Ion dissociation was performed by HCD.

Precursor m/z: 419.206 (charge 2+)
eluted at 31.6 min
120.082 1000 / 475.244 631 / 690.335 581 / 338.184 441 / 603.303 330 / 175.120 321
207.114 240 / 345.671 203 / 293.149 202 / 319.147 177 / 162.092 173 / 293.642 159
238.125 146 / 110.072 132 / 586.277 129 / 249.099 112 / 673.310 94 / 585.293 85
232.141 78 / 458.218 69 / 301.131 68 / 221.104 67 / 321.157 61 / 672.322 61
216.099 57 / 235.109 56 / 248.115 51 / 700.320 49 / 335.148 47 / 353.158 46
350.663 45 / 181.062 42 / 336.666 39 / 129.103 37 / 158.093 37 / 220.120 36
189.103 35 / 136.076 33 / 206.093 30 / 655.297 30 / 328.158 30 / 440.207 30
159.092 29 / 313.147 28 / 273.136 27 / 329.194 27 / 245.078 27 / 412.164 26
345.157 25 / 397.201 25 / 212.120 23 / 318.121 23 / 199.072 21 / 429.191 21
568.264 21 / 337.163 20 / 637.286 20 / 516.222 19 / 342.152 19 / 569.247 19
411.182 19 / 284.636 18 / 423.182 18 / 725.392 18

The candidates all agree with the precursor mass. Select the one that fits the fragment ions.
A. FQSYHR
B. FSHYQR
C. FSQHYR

Pick C, FSQHYR. Match counts for b and y ions: 4 for A, 5 for B and 7 for C.

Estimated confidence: 0.99
Peak annotations: y1+ = 175.12 | y2+ = 338.18 | y3+ = 475.24 | y4+ = 603.30 | y5+ = 690.34 | y5++ = 345.67 | b2+ = 235.11 | y1-NH3+ = 158.09 | y2-NH3+ = 321.16 | y3-NH3+ = 458.22 | y4-H2O+ = 585.29 | y4-NH3+ = 586.28 | y4-NH3++ = 293.64 | y5-H2O+ = 672.32 | y5-NH3+ = 673.31 | y5-H2O++ = 336.67 | b3-H2O+ = 345.16 | a2+ = 207.11 | SQ internal = 216.10 | HY-CO internal = 273.14 | HY internal = 301.13 | SQH-H2O internal = 335.15 | SQH internal = 353.16 | QHY internal = 429.19 | SQHY internal = 516.22 | immonium H = 110.07 | immonium F = 120.08 | immonium Y = 136.08